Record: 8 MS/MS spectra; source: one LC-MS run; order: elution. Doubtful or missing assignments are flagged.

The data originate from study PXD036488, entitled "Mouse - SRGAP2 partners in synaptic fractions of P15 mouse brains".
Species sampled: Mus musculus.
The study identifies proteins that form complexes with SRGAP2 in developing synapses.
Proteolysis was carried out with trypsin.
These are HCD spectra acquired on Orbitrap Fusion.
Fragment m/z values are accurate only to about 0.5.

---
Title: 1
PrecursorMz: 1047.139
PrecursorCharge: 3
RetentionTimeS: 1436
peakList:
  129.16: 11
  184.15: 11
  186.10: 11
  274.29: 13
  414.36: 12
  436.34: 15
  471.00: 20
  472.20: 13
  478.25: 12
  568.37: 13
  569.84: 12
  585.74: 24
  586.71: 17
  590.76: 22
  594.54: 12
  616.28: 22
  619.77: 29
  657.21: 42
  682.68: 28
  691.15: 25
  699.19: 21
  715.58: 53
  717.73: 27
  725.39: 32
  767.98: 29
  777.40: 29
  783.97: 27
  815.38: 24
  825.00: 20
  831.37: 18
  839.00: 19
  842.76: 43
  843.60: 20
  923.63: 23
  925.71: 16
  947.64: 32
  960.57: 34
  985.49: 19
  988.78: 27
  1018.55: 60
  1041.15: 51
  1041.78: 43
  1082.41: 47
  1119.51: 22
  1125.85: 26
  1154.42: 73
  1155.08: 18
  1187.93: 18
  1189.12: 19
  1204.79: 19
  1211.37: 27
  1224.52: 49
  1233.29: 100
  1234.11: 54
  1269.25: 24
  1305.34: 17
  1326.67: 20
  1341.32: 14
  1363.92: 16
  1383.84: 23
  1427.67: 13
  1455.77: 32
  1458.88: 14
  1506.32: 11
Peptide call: unassigned

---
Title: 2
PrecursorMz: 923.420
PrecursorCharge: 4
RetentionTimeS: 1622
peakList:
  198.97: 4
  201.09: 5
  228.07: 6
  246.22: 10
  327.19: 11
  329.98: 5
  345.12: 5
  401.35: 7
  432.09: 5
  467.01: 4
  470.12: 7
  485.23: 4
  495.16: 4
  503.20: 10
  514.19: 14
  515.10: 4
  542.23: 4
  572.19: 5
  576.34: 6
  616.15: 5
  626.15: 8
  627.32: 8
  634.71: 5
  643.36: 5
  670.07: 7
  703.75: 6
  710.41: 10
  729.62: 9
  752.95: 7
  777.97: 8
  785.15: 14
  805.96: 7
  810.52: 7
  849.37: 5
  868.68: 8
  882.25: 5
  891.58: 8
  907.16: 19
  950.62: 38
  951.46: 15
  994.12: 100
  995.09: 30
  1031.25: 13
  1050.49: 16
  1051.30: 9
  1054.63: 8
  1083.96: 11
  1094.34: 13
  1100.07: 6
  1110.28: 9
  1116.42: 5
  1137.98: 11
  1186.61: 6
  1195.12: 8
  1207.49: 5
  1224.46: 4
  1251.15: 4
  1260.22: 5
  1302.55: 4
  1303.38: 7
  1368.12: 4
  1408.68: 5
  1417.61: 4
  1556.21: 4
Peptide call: SGTVSAGQGS(+79.97)SSSEDSSISSDETDVEVKSPAKPAQAK (very low, 25%); SGTVSAGQGSS(+79.97)SSEDSSISSDETDVEVKSPAKPAQAK (very low, 20%); SGTVSAGQGSSS(+79.97)SEDSSISSDETDVEVKSPAKPAQAK (very low, 20%); SGTVSAGQGSSSS(+79.97)EDSSISSDETDVEVKSPAKPAQAK (very low, 15%); other (very low, 20%)
Species: Mus musculus
Peak annotations, assuming the first:
* 201.09 = y(2)-NH3
* 228.07 = b(3)-H2O
* 246.22 = b(3)
* 327.19 = b(4)-H2O
* 345.12 = b(4)
* 432.09 = b(5)
* 485.23 = b(6)-H2O
* 503.20 = b(6)
* 514.19 = y(5)
* 515.10 = y(5) isotope
* 542.23 = b(7)-H2O
* 785.15 = y(15)++
* 810.52 = y(8)
* 907.16 = y(17)++
* 950.62 = y(18)++
* 994.12 = y(19)++
* 1050.49 = y(20)++
* 1094.34 = y(21)++
* 1137.98 = y(22)++
* 1195.12 = y(23)++
* 1302.55 = b(14)
* 1303.38 = y(25)++
* 1417.61 = b(15)

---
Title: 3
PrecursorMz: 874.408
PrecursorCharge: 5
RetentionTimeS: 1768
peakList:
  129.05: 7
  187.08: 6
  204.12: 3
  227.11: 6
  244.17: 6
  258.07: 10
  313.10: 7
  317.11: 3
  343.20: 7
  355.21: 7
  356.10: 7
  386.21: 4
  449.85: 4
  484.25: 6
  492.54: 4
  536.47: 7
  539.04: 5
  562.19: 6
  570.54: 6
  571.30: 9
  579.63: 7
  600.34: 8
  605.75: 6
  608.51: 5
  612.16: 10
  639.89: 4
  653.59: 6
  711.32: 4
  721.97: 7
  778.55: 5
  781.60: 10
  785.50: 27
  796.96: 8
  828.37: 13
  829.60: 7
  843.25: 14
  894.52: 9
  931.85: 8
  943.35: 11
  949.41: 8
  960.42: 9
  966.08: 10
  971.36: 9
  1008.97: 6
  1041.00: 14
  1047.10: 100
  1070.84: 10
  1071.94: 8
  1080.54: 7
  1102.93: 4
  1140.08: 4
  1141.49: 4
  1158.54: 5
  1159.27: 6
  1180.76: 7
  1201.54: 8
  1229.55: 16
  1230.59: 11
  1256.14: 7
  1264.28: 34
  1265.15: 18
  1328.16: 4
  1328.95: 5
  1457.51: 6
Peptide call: EQRGEEVDQSAPEQEQPATVSHEEEQASTIRTSEGLEQK via the M+1 peak (medium, 80%); other (very low, 20%)
Peak annotations:
* 129.05 = y(1)-H2O
* 258.07 = b(2)
* 536.47 = b(9)++
* 600.34 = b(5)
* 711.32 = b(6)-H2O
* 828.37 = b(7)
* 843.25 = y(23)+++
* 943.35 = b(8)
* 960.42 = b(17)-H2O++
* 1047.10 = y(28)+++
* 1070.84 = y(29)+++
* 1141.49 = b(10)-NH3
* 1158.54 = b(10)
* 1201.54 = a(11)
* 1229.55 = b(11)
* 1230.59 = b(11) isotope
* 1264.28 = y(23)++
* 1328.16 = y(24)++

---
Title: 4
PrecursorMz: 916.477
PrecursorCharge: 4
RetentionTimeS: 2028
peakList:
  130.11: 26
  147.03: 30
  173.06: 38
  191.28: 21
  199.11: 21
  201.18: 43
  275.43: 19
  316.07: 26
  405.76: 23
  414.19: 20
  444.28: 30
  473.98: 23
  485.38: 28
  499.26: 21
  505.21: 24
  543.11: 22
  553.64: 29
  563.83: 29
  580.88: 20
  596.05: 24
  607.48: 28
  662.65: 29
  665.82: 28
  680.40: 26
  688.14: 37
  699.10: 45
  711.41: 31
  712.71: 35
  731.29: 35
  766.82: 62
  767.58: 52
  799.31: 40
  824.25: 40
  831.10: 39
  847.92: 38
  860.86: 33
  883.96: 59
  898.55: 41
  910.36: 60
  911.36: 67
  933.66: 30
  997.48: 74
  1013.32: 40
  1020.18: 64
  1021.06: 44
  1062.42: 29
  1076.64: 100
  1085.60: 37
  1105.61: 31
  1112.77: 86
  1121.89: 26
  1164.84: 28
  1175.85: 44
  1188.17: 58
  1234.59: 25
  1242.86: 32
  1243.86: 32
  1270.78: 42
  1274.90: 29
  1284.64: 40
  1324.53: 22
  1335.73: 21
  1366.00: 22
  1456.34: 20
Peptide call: SLDGAAAESTDRSPRPTSAPAIAQSQVTEGPGAPIKK via the M+1 peak (fairly high, 90%)
Species: Mus musculus
Peak annotations:
* 130.11 = y(1)-NH3
* 147.03 = y(1)
* 173.06 = a(2)
* 201.18 = b(2)
* 275.43 = y(2)
* 316.07 = b(3)
* 444.28 = b(5)
* 485.38 = y(4)
* 499.26 = y(10)++
* 997.48 = y(10)
* 1020.18 = b(21)++
* 1076.64 = b(22)++
* 1274.90 = b(26)-H2O++

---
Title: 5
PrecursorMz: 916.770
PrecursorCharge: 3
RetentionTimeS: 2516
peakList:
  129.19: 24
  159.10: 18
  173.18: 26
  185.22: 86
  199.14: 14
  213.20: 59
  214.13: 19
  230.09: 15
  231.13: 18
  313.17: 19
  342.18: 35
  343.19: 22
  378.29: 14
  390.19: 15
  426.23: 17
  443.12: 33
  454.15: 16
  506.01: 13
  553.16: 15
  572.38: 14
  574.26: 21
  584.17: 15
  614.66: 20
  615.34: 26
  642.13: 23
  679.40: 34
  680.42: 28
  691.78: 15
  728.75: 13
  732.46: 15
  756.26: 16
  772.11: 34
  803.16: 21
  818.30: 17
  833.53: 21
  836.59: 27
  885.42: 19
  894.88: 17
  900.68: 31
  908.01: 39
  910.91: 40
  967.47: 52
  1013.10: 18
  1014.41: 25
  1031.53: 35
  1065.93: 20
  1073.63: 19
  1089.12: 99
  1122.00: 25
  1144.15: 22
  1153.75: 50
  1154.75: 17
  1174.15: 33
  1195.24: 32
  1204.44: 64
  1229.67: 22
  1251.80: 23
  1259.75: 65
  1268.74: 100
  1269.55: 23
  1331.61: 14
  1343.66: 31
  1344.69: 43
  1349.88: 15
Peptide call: VLETEN(+0.98)NFEEGQEPSATRNLVNEK (low, 50%); VLETENNFEEGQEPSATRN(+0.98)LVNEK (very low, 30%); VLETENN(+0.98)FEEGQEPSATRNLVNEK (very low, 10%)
Species: Mus musculus
Peak annotations, assuming the first:
* 185.22 = a(2)
* 213.20 = b(2)
* 342.18 = b(3)
* 390.19 = y(3)
* 443.12 = b(4)
* 572.38 = b(5)
* 679.40 = y(12)++
* 772.11 = y(14)++
* 803.16 = y(21)+++
* 836.59 = y(15)++
* 900.68 = y(16)++
* 910.91 = precursor-H2O+++
* 1031.53 = y(18)++
* 1089.12 = y(19)++
* 1153.75 = y(20)++
* 1204.44 = y(21)++
* 1268.74 = y(22)++

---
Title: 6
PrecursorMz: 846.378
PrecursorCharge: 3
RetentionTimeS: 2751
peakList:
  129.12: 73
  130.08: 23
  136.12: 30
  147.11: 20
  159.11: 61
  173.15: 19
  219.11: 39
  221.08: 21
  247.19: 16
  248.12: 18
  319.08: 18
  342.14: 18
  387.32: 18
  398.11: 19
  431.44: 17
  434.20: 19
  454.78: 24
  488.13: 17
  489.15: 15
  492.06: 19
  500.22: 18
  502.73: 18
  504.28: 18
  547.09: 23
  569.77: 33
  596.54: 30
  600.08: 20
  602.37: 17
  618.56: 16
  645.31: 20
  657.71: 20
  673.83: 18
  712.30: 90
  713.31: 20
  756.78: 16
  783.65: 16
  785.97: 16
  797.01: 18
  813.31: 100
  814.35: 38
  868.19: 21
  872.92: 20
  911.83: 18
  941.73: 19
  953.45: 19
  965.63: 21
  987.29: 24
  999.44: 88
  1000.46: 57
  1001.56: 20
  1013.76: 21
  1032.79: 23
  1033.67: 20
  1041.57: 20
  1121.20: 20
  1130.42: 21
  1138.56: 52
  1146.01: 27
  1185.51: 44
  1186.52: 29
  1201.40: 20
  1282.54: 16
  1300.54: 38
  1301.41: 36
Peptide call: VFKQYANDN(+0.98)GVDGEWTYDDATK (low, 45%); VFKQ(+0.98)YANDNGVDGEWTYDDATK (low, 40%); VFKQYAN(+0.98)DNGVDGEWTYDDATK (very low, 15%)
Species: Streptococcus sp.
Peak annotations, assuming the first:
* 129.12 = y(1)-H2O
* 136.12 = imm Y
* 147.11 = y(1)
* 159.11 = imm W
* 219.11 = a(2)
* 247.19 = b(2)
* 248.12 = y(2)
* 319.08 = y(3)
* 434.20 = y(4)
* 500.22 = y(8)++
* 569.77 = b(10)++
* 712.30 = y(6)
* 713.31 = y(6) isotope
* 813.31 = y(7)
* 814.35 = y(7) isotope
* 999.44 = y(8)
* 1000.46 = y(8) isotope
* 1138.56 = b(10)
* 1185.51 = y(10)
* 1186.52 = y(10) isotope
* 1282.54 = y(11)-H2O
* 1300.54 = y(11)
* 1301.41 = y(11) isotope

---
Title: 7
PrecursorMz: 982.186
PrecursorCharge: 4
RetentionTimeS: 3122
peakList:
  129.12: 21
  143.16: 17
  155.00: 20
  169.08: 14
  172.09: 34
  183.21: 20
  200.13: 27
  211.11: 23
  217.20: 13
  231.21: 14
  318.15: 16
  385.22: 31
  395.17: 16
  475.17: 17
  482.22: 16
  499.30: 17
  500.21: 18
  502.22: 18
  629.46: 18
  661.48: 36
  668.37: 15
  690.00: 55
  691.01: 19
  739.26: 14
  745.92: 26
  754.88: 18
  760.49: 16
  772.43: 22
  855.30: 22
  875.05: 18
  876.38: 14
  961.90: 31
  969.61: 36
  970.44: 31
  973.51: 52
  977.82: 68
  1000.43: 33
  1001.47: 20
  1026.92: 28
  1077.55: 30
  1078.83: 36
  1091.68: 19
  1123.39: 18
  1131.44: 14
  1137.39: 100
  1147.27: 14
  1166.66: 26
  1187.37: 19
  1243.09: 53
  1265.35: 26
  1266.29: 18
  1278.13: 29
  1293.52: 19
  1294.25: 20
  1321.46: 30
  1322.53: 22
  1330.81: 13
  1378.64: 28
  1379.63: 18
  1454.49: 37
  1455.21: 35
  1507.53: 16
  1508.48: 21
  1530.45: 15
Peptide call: QATESPAYGIPLKDGSEQTDEEAEGPFSDDEM(+15.99)VTHK via the M+1 peak (medium, 80%); QATESPAYGIPLKDGSEQ(+0.98)TDEEAEGPFSDDEM(+15.99)VTHK (very low, 5%); other (very low, 15%)
Species: Mus musculus
Peak annotations, assuming the first:
* 129.12 = y(1)-H2O
* 172.09 = a(2)
* 200.13 = b(2)
* 385.22 = y(3)
* 499.30 = b(5)-H2O
* 500.21 = b(5)-NH3
* 661.48 = y(11)++
* 668.37 = b(7)-NH3
* 690.00 = y(12)++
* 760.49 = y(6)
* 977.82 = precursor-H2O++++
* 1000.43 = b(10)-H2O
* 1026.92 = y(18)++
* 1077.55 = y(9)
* 1321.46 = y(11)
* 1322.53 = y(11) isotope
* 1378.64 = y(12)
* 1379.63 = y(12) isotope
* 1454.49 = y(26)++
* 1507.53 = y(13)

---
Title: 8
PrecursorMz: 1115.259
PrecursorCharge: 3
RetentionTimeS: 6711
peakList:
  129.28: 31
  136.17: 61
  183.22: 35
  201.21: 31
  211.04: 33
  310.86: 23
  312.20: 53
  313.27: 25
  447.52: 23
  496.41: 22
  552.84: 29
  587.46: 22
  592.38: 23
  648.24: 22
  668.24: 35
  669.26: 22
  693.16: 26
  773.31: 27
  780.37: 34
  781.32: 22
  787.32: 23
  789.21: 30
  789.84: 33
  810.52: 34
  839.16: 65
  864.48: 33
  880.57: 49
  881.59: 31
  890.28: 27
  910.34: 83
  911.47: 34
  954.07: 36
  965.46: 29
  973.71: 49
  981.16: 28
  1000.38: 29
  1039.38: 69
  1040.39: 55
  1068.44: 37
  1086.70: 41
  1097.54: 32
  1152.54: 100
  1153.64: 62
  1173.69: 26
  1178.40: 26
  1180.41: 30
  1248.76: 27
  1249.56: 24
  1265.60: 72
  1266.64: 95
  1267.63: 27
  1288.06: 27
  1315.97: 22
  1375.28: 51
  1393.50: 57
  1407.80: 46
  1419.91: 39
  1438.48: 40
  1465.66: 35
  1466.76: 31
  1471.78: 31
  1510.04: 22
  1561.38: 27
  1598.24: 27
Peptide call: VTYDIQASLQKDSQVTVSIILENQSSSFLK via the M+2 peak (fairly high, 85%); other (very low, 15%)
Species: Mus musculus
Peak annotations:
* 136.17 = imm Y
* 496.41 = b(9)++
* 668.24 = y(6)
* 773.31 = b(7)-H2O
* 789.21 = b(14)++
* 839.16 = b(15)++
* 910.34 = y(8)
* 911.47 = y(8) isotope
* 1039.38 = y(9)
* 1040.39 = y(9) isotope
* 1152.54 = y(10)
* 1153.64 = y(10) isotope
* 1265.60 = y(11)
* 1465.66 = y(13)
* 1466.76 = y(13) isotope
* 1598.24 = b(29)++